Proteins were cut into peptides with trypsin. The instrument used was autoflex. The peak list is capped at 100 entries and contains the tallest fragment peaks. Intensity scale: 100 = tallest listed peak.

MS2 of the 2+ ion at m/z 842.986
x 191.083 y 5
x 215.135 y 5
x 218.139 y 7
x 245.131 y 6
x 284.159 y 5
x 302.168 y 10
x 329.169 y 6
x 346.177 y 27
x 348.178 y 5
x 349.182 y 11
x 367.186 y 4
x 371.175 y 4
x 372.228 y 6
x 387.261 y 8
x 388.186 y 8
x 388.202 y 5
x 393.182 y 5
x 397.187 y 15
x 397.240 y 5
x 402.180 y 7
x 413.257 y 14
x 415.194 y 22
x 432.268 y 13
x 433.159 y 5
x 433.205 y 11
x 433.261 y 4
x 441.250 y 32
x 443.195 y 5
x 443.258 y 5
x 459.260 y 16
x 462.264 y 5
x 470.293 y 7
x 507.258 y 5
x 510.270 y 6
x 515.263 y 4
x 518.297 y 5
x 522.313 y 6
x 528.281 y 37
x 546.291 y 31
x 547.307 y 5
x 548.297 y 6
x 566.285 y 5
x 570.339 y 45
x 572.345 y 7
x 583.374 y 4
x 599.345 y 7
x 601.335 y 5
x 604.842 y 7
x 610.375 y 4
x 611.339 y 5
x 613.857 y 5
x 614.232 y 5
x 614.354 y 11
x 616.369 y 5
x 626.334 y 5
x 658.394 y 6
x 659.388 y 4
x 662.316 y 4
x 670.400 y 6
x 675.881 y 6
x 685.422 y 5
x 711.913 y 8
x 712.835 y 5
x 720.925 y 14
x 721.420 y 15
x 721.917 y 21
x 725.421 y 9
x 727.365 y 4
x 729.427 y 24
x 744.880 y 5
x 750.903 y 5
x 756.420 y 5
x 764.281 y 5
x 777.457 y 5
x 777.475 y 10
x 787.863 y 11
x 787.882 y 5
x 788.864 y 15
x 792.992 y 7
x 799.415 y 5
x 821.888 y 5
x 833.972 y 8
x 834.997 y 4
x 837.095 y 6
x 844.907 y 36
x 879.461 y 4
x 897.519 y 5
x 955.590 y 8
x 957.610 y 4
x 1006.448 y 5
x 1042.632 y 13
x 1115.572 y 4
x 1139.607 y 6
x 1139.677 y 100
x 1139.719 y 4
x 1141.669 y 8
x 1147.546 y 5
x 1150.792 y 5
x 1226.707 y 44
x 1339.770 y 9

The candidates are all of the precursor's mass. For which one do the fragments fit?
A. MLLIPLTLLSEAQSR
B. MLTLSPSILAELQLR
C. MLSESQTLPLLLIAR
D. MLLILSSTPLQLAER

B, which is MLTLSPSILAELQLR. Counting the matched b and y ions gives 3 for A, 16 for B, 3 for C and 4 for D.

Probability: 99%
Interpreted peaks:
658.394: y5
729.427: y6
955.590: y8
1042.632: y9
1139.677: y10
570.339: y10(2+)
1226.707: y11
613.857: y11(2+)
1339.770: y12
670.400: y12(2+)
720.925: y13(2+)
777.475: y14(2+)
245.131: b2
346.177: b3
459.260: b4
546.291: b5
604.842: y11-18(2+)
711.913: y13-18(2+)
441.250: b4-18
528.281: b5-18
518.297: a5
833.972: precursor-18(2+)
284.159: internal TLS-18
302.168: internal TLS
611.339: internal PSILAE